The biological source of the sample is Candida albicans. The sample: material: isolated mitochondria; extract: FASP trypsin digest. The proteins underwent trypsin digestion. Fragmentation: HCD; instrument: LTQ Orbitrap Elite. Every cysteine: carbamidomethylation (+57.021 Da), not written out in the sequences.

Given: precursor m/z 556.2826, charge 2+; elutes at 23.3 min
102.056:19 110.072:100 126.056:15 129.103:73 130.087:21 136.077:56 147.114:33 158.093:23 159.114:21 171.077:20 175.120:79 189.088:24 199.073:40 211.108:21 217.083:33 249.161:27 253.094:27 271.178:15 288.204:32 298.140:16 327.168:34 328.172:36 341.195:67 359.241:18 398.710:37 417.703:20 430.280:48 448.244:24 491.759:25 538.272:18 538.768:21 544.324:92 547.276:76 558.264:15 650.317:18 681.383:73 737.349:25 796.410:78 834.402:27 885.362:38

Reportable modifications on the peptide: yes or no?
No reportable modification.

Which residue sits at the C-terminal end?
Arginine (R).

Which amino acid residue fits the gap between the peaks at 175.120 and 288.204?
The spacing comes out at 113.084. That corresponds to leucine or isoleucine (L/I), residue mass 113.084.

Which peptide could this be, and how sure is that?
ESVDHNAALR
Match confidence: confident

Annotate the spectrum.
a1 at 102.056 | immonium H at 110.072 | y1-NH3 at 158.093 | y1 at 175.120 | a2 at 189.088 | b2-H2O at 199.073 | b2 at 217.083 | internal DH at 253.094 | y2-NH3 at 271.178 | y2 at 288.204 | b3-H2O at 298.140 | y6^2 at 341.195 | y3 at 359.241 | y7^2 at 398.710 | y4 at 430.280 | y8^2 at 448.244 | y9^2 at 491.759 | y5 at 544.324 | p-H2O^2 at 547.276 | y6 at 681.383 | y7 at 796.410

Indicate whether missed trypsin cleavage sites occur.
No missed cleavages.

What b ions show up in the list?
b2.